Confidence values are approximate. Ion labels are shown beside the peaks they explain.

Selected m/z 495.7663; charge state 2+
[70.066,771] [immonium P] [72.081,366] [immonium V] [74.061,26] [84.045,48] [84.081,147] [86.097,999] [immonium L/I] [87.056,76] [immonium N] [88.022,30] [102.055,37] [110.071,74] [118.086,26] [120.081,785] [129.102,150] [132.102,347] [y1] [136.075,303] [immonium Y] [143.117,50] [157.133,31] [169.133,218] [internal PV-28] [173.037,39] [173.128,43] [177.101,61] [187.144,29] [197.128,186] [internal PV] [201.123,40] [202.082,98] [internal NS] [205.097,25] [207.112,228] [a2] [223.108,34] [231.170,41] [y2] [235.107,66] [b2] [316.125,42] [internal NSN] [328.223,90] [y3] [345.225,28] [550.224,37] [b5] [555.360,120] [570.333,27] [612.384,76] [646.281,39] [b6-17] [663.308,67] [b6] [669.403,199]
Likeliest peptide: AYNSNIPVI
Assignment confidence: 0.99
Precursor mass error: -0.2 ppm | Share of listed intensity explained: 65% | Backbone bonds with an ion: 5 of 8 | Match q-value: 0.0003

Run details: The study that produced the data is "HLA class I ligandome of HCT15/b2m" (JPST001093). Species of origin: Homo sapiens. The peptides were analyzed without enzymatic digestion. Data were collected on Q Exactive.